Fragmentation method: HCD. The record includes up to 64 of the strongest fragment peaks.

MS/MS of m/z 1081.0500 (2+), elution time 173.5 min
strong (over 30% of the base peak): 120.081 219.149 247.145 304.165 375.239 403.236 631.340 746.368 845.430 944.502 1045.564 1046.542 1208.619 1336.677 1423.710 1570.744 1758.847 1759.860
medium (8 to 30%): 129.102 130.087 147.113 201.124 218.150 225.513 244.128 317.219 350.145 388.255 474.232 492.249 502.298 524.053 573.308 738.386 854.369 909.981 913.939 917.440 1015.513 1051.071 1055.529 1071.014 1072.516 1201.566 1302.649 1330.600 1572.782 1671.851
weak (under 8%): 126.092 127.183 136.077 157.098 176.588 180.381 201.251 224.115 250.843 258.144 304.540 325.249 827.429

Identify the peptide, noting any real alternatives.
{"FVGVSTFSQYTVVDENAVAK": 0.99}

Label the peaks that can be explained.
147.113  y1
218.150  y2
317.219  y3
388.255  y4
502.298  y5
631.340  y6
746.368  y7
845.430  y8
944.502  y9
1045.564  y10
1208.619  y11
1336.677  y12
1423.710  y13
1758.847  y16
247.145  b2
304.165  b3
403.236  b4
738.386  b7
129.102  y1-H2O
130.087  y1-NH3
201.124  y2-NH3
827.429  y8-H2O
573.308  b6-H2O
219.149  a2
375.239  a4
1072.516  parent-NH3^2+
157.098  internal VG
244.128  internal GVS
492.249  internal QYTV
120.081  imm(F)
136.077  imm(Y)
1759.860  y16 iso1

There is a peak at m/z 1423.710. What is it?
m/z 1423.710 = y13; the last 13 residues (SQYTVVDENAVAK), charge 1+.

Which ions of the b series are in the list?
b2, b3, b4 and b7.